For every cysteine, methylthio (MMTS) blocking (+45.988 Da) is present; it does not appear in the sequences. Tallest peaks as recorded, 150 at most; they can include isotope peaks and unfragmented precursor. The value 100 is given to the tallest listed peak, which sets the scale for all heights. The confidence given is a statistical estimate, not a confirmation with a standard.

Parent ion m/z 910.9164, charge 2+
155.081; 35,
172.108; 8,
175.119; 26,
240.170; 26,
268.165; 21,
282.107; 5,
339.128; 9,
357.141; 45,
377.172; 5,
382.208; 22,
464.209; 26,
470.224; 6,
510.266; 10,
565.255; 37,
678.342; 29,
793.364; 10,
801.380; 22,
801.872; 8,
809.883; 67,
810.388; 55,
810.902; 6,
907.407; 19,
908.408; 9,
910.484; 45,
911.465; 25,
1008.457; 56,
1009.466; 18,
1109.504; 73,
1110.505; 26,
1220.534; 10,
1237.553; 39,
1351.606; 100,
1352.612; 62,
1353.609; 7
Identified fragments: y1 +R (175.12); y3 +SD (377.17); y4 +S (464.21); y5 +T (565.26); y6 +I (678.34); y7 +D (793.36); y8 +N (907.41); y9 +T (1008.46); y10 +T (1109.50); y11 +Q (1237.55); y12 +N (1351.61); y15(2+) +PGI (809.88); b4 (357.14); b5 +I (470.22); y11-17 (1220.53); y15-17(2+) (801.38); b3-18 (282.11); b4-18 (339.13); int(PG) (155.08); int(PGI) (268.17); int(PGIN) (382.21); int(PGINQ) (510.27); y15(2+) iso1 (810.39); y8 iso1 (908.41); y9 iso1 (1009.47); y10 iso1 (1110.51); y12 iso1 (1352.61); y12 iso2 (1353.61)
Peptide call: DSPGINQTTNDITSSDR
How sure: high
Could also be: none close
Elemental formula: C71H117N23O33
Theoretical neutral mass: 1819.8184 Da
Error: -0.1 ppm
Intensity explained: 88%
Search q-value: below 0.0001
Protein's organism: Saccharomyces cerevisiae
Neutral mass: 1819.818 Da

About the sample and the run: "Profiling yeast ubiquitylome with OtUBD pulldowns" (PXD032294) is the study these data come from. Source organism: Saccharomyces cerevisiae. The sample: material: whole cell lysate, affinity pulldown eluate; medium: YPD; time: mid-exponential phase. Enzyme used for proteolysis: trypsin. Mass spectrometer used: Q Exactive.